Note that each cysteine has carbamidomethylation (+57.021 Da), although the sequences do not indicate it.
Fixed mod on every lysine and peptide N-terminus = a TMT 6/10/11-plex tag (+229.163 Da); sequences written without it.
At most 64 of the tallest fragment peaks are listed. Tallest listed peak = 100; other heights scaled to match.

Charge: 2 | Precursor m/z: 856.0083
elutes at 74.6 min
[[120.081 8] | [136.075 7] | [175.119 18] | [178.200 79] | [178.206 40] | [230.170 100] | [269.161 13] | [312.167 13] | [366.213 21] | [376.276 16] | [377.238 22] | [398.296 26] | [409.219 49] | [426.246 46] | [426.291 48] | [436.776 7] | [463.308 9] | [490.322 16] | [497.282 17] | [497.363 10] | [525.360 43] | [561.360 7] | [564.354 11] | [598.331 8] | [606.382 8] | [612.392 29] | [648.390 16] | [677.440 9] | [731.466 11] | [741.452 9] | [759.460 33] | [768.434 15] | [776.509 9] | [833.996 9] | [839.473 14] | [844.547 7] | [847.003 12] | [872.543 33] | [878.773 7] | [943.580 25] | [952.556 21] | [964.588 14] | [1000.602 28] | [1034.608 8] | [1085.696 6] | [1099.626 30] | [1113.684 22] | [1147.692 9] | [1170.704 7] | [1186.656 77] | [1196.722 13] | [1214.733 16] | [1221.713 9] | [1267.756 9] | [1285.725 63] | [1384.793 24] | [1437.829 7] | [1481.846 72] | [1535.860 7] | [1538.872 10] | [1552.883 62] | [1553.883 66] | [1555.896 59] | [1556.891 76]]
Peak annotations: 175.119 is y1, 426.246 is y4, 497.282 is y5, 598.331 is y6, 768.434 is y8, 839.473 is y9, 952.556 is y10, 1099.626 is y11, 1186.656 is y12, 1285.725 is y13, 1384.793 is y14, 426.291 is b2, 525.360 is b3, 612.392 is b4, 759.460 is b5, 872.543 is b6, 943.580 is b7, 1000.602 is b8, 1113.684 is b9, 1214.733 is b10, 312.167 is y3-NH3, 409.219 is y4-NH3, 741.452 is b5-H2O, 1196.722 is b10-H2O, 1267.756 is b11-H2O, 398.296 is a2, 497.363 is a3, 731.466 is a5, 844.547 is a6, 1085.696 is a9, 847.003 is precursor-H2O++, 120.081 is Imm-F, 230.170 is whole tag
Candidates:
#1 PVVSFIAGITAPPGR	99%
Mods: only the fixed ones; Elemental formula: C77[13C]4H132N19[15N]O20; Theoretical neutral mass: 1710.0031 Da; Error: -0.6 ppm; Intensity explained: 55%; Protein: Succinate--CoA ligase [ADP/GDP-forming] subunit alpha, mitochondrial (Suclg1, Q9WUM5); Neutral mass: 1710.002 Da; Order not fixed by the main ion series: P12-G14

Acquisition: Species sampled: Mus musculus. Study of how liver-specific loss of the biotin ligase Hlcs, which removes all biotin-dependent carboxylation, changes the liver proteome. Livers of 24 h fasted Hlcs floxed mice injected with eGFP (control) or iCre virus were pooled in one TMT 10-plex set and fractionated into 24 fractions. Sample conditions: run type: fraction series; material: liver; genotype: Hlcs floxed; time: 24 h fasted; tmt mix: eGFP-injected control and iCre-injected Hlcs liver knockout; fraction: 22. The proteins had been digested by trypsin. The instrument was Orbitrap Fusion Lumos, and the fragmentation method was HCD.